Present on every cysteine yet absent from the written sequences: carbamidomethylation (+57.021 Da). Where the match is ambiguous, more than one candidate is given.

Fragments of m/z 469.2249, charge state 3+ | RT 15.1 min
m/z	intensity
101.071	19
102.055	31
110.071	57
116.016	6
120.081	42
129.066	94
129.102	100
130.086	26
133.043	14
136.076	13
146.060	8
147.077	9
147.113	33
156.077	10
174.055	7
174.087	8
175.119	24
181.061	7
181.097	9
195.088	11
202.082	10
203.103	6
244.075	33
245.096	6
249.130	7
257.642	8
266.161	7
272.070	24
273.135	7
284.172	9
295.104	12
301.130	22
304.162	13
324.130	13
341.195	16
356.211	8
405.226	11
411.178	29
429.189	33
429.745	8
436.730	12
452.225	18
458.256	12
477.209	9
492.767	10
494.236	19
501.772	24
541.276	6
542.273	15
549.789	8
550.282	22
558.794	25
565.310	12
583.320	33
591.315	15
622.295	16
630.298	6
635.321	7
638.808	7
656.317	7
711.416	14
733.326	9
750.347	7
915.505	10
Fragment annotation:
102.055	a1
110.071	imm. H
120.081	imm. F
129.102	y1-H2O
130.086	y1-NH3
133.043	imm. C(cam)
147.113	y1
174.087	NS-CO internal
195.088	GH internal
202.082	NS internal
266.161	y2-H2O
272.070	b2-H2O
284.172	y2
324.130	EGH internal
341.195	y3
356.211	y6(2+)
429.745	y7(2+)
452.225	y4-H2O
458.256	y8(2+)
492.767	y9-H2O(2+)
501.772	y9(2+)
549.789	y10-H2O(2+)
550.282	y10-NH3(2+)
558.794	y10(2+)
565.310	y5-H2O
583.320	y5
630.298	y11-NH3(2+)
638.808	y11(2+)
711.416	y6
915.505	y8
Shortlist:
- ECNSGFKIEGHK (confidence 99%)
Modifications: only the fixed ones
Monoisotopic mass: 1404.6456 Da
Mass error: +5.2 ppm
Intensity explained: 55%
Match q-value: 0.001
From protein: Complement factor H (Cfh, P06909)
Position in protein: 177-188
Taxon: Mus musculus
Cleavage: one end was not made by the enzyme

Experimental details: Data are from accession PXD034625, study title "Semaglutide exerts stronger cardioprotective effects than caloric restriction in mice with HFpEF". Sampled organism(s): Mus musculus. The sample: material: blood plasma. Protease used: trypsin. Fragmentation technique: HCD.